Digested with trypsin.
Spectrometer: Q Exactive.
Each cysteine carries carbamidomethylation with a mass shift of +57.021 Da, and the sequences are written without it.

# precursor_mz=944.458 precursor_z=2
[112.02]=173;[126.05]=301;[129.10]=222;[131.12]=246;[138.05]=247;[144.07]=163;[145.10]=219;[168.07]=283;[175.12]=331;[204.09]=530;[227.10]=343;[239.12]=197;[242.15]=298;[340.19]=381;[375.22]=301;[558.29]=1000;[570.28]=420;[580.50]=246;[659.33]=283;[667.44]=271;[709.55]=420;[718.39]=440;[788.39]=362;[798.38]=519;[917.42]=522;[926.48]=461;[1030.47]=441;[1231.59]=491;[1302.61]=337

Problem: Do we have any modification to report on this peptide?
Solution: The answer is no.

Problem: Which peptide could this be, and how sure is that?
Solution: {"IQQDTANSLEETPTNAR": "confident"}

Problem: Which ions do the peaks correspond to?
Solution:
mz,ion
175.12,y1
242.15,b2
558.29,y5
659.33,y6
788.39,y7
917.42,y8
1231.59,y11
1302.61,y12